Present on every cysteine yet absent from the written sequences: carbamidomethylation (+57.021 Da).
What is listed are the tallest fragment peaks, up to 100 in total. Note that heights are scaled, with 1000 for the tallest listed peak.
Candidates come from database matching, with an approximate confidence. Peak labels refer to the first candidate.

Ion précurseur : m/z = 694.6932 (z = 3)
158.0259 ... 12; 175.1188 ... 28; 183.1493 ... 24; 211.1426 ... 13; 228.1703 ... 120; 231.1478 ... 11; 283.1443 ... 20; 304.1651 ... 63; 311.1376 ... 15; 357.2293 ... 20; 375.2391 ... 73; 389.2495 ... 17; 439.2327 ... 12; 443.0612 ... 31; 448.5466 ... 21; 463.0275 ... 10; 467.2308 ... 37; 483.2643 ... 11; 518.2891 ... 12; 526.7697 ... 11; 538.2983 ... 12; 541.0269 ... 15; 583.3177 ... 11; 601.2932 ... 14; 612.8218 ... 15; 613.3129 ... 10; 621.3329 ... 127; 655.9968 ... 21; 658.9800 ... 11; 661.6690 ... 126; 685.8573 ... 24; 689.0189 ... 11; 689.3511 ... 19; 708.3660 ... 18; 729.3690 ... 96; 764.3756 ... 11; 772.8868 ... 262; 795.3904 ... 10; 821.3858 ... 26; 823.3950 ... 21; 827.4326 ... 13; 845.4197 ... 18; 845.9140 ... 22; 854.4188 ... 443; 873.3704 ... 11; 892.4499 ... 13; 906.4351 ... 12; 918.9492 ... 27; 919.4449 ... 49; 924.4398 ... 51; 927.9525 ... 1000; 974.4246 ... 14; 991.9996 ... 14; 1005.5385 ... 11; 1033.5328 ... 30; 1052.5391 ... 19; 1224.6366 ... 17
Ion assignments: y1 = 175.1188, y3 = 389.2495, y4 = 518.2891, y10²⁺ = 621.3329, y11²⁺ = 685.8573, y12²⁺ = 729.3690, y13²⁺ = 772.8868, y14²⁺ = 854.4188, y15²⁺ = 927.9525, y16²⁺ = 991.9996, y16³⁺ = 661.6690, b2 = 228.1703, b3 = 375.2391, b4 = 538.2983, y10-NH3 = 1224.6366, y10-NH3²⁺ = 612.8218, y13-NH3²⁺ = 764.3756, y14-H2O²⁺ = 845.4197, y15-H2O²⁺ = 918.9492, y15-NH3²⁺ = 919.4449, b2-NH3 = 211.1426, b3-H2O = 357.2293, b5-H2O²⁺ = 304.1651, b7-H2O = 823.3950, p-NH3³⁺ = 689.0189, internal FY-CO = 283.1443, internal FY = 311.1376, internal KFY = 439.2327, p-NH3³⁺ isotope = 689.3511, y14-H2O²⁺ isotope = 845.9140
Plausible peptides:
- VKFYSSEPNNLREELTR: near certain
Calculated monoisotopic mass: 2081.0542 Da
Explained intensity: 85%
Cleavages seen: 10 of 16
Stretches of unproven order: P8-E13, L15-T16

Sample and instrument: Organism: Homo sapiens. Experimental condition: strain: HEK293T; material: cells. The digesting enzyme was trypsin. MS2 fragmentation method: HCD.